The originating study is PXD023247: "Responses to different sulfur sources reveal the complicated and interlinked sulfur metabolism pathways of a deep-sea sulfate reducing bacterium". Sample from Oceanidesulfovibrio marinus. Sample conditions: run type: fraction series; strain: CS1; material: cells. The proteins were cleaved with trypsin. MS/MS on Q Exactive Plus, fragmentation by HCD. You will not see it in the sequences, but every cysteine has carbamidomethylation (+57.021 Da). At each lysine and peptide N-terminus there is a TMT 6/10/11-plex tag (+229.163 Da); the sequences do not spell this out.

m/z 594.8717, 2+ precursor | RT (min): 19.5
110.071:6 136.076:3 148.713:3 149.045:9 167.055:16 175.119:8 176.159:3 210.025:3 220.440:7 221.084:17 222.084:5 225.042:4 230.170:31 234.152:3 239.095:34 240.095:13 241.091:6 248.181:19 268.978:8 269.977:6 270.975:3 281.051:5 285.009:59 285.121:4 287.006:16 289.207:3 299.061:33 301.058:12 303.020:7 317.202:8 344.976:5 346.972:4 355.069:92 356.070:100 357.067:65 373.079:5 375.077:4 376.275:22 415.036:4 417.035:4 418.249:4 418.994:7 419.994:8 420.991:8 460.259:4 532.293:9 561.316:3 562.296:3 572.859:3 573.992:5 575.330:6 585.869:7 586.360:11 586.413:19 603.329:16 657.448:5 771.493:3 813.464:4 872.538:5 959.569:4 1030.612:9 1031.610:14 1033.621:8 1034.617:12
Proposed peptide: STNAPLK (90%)
PTMs: only the fixed ones
Elemental formula: C47[13C]8H95N11[15N]2O15
Precursor error: +0.7 ppm
Cleavages seen: 5 of 6
Measured neutral mass: 1187.729 Da
Residues the ladder does not order: P5-L6
Fragment annotation: cleaved tag 230.170; a1 289.207; b1 317.202; y1 376.275; b2 418.249; b3 532.293; a4 575.330; precursor-H2O^2+ 585.869; precursor-NH3^2+ 586.360; y3 586.413; b4 603.329; y4 657.448; y5 771.493; b6 813.464; y6 872.538